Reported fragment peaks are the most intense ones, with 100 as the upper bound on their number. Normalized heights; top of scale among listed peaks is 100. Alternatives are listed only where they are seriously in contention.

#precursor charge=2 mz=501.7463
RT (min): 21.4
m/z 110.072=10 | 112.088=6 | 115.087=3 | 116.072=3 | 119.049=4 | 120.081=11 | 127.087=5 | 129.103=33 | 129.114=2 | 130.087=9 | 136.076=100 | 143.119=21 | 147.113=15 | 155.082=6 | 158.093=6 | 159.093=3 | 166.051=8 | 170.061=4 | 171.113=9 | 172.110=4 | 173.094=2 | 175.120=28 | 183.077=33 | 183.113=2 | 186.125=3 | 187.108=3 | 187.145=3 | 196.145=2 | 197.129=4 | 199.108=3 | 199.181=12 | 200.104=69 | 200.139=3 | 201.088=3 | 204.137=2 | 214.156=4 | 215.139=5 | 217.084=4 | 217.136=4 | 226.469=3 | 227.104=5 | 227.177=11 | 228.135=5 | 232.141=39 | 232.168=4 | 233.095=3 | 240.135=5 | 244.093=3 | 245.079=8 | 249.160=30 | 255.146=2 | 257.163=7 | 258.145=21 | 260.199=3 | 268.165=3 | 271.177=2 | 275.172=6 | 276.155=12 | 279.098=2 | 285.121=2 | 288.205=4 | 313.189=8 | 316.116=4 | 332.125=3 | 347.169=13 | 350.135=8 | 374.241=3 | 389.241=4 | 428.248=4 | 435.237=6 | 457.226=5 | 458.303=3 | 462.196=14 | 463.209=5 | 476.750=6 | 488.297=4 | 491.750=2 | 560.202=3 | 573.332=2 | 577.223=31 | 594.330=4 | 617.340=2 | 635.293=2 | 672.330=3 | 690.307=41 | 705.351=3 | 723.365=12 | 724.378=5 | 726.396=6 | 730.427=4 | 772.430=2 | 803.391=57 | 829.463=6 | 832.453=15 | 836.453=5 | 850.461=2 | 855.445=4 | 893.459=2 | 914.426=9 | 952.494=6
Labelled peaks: y(1) = 175.120; y(2) = 232.141; y(3) = 347.169; y(4) = 462.196; y(5) = 577.223; y(6) = 690.307; y(7) = 803.391; b(2) = 200.104; b(3) = 313.189; y(1)-NH3 = 158.093; y(5)-NH3 = 560.202; y(8)-NH3 = 914.426; y(8)-H2O++ = 457.226; b(2)-NH3 = 183.077; a(2) = 172.110; imm R-NH3 = 112.088; imm R = 129.114
Sequence: AQLLDDDGR, probability 0.99
Mods: none; Chemical formula: C40H67N13O17; Precursor mass error: +0.3 ppm; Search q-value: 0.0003; Measured neutral mass: 1001.478 Da; Residues the ladder does not order: A1-Q2

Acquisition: Proteins were subjected to digestion with trypsin. MS/MS fragmentation: HCD.